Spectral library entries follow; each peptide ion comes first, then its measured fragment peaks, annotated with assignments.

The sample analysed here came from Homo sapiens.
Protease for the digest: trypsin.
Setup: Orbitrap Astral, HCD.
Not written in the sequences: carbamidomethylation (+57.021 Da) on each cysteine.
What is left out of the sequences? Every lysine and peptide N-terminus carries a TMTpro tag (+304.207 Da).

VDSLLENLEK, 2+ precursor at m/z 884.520
<peaks>
110.0706 42
136.0750 14
230.1702 54
233.1819 24
271.1656 12
287.1336 12
305.2143 45 (tag ion)
323.2245 17
357.7103 11
376.2859 23 (a1)
387.4839 19
404.2819 53 (b1)
451.3182 100 (y1)
482.2118 12
500.7513 11
516.1749 11
519.3073 77 (b2)
532.3200 11
532.8094 22
555.2971 13
562.3499 12 (y2-H2O)
578.3432 16 (a3)
580.3576 44 (y2)
587.8292 12
606.3414 41 (b3)
641.9859 22
679.6946 12
687.4413 11
691.4332 32 (a4)
719.4261 61 (b4)
721.4052 17
756.7291 16
759.3261 12
759.4149 11
768.0806 13
777.4754 12
807.4864 28 (y4)
820.9857 11
822.3848 12
832.5090 39 (b5)
847.6488 16
854.7142 20
855.9803 16
875.5167 14 (prec-H2O++)
879.9205 18
936.5304 20 (y5)
944.8428 19
961.5511 27 (b6)
964.5510 20
1037.2748 18
1049.6161 24 (y6)
1067.8818 40
1075.5995 18 (b7)
1147.0552 29
1157.3484 22
1182.3970 15
1191.2498 18
1204.2754 18
1249.7329 35 (y8)
1317.7148 11 (b9)
1503.7963 19
1594.8876 15
1607.9071 24
1611.9252 42
</peaks>
Assignment confidence: 99%